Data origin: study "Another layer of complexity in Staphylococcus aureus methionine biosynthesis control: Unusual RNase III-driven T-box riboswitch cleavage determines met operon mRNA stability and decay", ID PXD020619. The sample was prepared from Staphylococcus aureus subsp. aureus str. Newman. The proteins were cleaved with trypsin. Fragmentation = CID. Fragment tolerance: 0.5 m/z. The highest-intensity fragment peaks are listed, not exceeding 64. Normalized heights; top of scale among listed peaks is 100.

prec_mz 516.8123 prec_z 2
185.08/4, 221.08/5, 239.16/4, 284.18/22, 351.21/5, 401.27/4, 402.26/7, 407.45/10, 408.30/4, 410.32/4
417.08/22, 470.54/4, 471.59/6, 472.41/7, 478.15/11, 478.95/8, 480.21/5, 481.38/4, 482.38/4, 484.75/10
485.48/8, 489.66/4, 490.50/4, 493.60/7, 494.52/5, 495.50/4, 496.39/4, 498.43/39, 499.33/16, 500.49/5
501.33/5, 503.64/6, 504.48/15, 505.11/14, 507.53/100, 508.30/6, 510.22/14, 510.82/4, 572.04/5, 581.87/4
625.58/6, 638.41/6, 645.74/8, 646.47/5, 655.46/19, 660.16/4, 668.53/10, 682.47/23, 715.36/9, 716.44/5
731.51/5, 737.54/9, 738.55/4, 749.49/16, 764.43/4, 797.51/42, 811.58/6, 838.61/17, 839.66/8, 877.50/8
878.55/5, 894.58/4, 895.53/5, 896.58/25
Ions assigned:
  185.08 y1
  284.18 y2
  351.21 b3
  408.30 b4
  507.53 p-H2O++
  682.47 y6
  731.51 b7-H2O
  749.49 b7
  797.51 y7
  896.58 y8
Shortlist:
- K(+8.01)VDGIVEVR(+10.01): 99%
Formula: C32[13C]12H79N7[15N]6O14
Calculated mass: 1031.6094 Da
Bond coverage: 6 of 8